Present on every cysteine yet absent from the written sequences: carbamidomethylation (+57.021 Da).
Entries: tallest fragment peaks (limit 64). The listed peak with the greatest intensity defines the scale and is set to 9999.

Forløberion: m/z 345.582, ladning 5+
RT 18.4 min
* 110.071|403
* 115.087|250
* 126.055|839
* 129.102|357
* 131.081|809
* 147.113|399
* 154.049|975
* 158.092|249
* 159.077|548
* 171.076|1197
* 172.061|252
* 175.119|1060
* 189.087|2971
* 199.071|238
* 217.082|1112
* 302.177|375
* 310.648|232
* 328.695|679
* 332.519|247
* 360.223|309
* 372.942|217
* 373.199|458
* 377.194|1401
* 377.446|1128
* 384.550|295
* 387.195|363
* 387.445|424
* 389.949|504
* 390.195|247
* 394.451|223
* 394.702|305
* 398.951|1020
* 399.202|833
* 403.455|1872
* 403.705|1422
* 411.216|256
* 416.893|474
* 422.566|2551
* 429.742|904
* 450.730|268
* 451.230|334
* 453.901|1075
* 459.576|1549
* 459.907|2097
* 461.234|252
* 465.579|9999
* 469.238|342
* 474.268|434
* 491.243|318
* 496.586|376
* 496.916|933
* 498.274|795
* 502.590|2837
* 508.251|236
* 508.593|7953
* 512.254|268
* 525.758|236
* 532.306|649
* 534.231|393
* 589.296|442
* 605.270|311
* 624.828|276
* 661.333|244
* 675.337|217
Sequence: LSEENRHLRDEGLR
Match confidence: near certain, 99%
Lower-ranked matches: -
Mods: none; Molecular formula: C70H118N26O25; Monoisotopic mass: 1722.8761 Da; Share of listed intensity explained: 50%; Bonds covered: 10 of 13; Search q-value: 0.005; Precursor neutral mass: 1722.874 Da
Peak annotations: Imm-H = 110.071, y1-NH3+ = 158.092, y1+ = 175.119, int(SE-CO) = 189.087, int(SE-H2O) = 199.071, int(SE) = 217.082, y8+++ = 332.519, y6++ = 373.199, y9+++ = 384.550, y10+++ = 422.566, y7++ = 429.742, y11+++ = 465.579, y4+ = 474.268, y8++ = 498.274, y12+++ = 508.593, y5+ = 589.296, y10-NH3++ = 624.828

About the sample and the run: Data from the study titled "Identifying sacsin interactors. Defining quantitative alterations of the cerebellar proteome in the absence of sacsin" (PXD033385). The study's record names Homo sapiens and Mus musculus. Conditions of this sample: strain: C57BL/6; material: cerebellum; genotype: Sacs knockout; extract: whole tissue lysate (8 M urea); method: Orbitrap Exploris 480. Digestion enzyme: trypsin. Dissociation method: HCD.